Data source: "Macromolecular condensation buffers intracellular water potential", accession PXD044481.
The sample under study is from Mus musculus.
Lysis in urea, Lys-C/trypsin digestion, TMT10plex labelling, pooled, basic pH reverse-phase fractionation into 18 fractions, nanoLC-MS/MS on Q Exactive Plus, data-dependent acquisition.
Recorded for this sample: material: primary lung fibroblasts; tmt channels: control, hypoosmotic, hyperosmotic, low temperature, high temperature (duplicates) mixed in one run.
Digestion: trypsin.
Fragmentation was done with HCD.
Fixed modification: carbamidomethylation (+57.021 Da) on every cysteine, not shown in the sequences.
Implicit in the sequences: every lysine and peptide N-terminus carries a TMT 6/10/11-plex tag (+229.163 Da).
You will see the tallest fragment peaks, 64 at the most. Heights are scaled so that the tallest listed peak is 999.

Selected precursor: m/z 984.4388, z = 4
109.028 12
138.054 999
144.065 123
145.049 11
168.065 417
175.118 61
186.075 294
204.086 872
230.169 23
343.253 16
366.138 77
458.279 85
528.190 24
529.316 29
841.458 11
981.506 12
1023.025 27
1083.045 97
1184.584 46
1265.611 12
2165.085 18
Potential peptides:
1. LDAPTNLQFVNETDR, glycosylated (about 1972 Da of glycan, composition uncertain), taking the precursor as the M+1 isotope peak | fairly confident
Neutral mass: 3933.726 Da
Marked peaks:
109.028 12 none
138.054 999 ox HexNAc fragment
144.065 123 ox HexNAc fragment
145.049 11 none
168.065 417 ox HexNAc-2H2O
175.118 61 y1
186.075 294 ox HexNAc-H2O
204.086 872 ox HexNAc
230.169 23 intact tag
343.253 16 b1
366.138 77 ox HexHexNAc
458.279 85 b2
528.190 24 ox Hex2HexNAc
529.316 29 b3
841.458 11 b6
981.506 12 Y0 2+
1023.025 27 none
1083.045 97 Y1 2+
1184.584 46 Y2 2+
1265.611 12 Y3 2+
2165.085 18 Y1